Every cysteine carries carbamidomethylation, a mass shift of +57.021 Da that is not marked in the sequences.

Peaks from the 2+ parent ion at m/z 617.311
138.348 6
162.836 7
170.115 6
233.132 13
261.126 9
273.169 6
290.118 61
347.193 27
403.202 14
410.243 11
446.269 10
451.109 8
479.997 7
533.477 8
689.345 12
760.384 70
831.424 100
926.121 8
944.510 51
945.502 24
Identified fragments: y8 (831.42) | y7 (760.38) | b3 (290.12) | y9 (944.51) | y3 (347.19) | b4 (403.20) | internal-M(+15.99)L-CO (233.13) | y6 (689.35) | b5-CH4SO (410.24) | internal-M(+15.99)L (261.13)
Leading candidate: AAM(+15.99)LAAQDVAEK (0.99)
PTMs: oxidation on M3 | Monoisotopic mass: 1232.6071 Da | Matched intensity: 80% | Bonds covered: 5 of 11 | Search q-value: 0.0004 | Measured neutral mass: 1232.607 Da | Specificity: one end was not made by the enzyme | Order not fixed by the main ion series: A1-M3, Q7-V9, A10-K12

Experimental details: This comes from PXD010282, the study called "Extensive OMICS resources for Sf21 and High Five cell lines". Species in the dataset: Spodoptera frugiperda and Trichoplusia ni. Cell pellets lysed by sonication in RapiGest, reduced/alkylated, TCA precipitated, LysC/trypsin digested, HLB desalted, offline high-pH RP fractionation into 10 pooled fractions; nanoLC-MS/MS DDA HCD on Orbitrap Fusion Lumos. Sample details: strain: High Five; material: cells; extract: tryptic peptides, high pH reversed-phase prefractionated; method: MaxQuant Andromeda peak list, HCD FTMS. Proteolysis was carried out with trypsin. The peak lists were processed by MaxQuant, which moves fragments of known charge to their 1+ m/z.